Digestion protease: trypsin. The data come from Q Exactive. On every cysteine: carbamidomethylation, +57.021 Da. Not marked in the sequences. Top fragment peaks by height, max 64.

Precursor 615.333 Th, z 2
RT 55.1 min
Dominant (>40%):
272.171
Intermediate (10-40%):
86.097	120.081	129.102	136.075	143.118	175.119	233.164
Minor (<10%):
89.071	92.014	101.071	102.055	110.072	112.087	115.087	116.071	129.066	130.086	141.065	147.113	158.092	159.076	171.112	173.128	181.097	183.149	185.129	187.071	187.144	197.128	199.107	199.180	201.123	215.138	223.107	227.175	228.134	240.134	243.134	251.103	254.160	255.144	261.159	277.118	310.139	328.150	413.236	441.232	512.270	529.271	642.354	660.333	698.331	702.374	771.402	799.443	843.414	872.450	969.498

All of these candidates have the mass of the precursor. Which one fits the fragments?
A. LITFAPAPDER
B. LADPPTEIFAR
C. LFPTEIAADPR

C
Per candidate, the matched b and y ions number 2 for A, 2 for B and 8 for C.

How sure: 99%
Annotated peaks: 272.171 y2, 86.097 L/I immonium, 120.081 F immonium, 233.164 a2, 175.119 y1, 171.112 internal-PT-CO, 328.150 internal-PTE, 310.139 internal-PTE-H2O, 199.107 internal-PT, 969.498 y9, 872.450 y8, 181.097 internal-PT-H2O, 771.402 y7, 441.232 internal-PTEI, 642.354 y6, 255.144 y2-NH3, 159.076 internal-AD-CO, 187.071 internal-AD, 529.271 y5, 102.055 E immonium, 215.138 internal-EI-CO, 261.159 b2, 512.270 internal-PTEIA, 254.160 y2-H2O, 158.092 y1-NH3, 112.087 R-NH3 immonium, 185.129 internal-IA, 243.134 internal-EI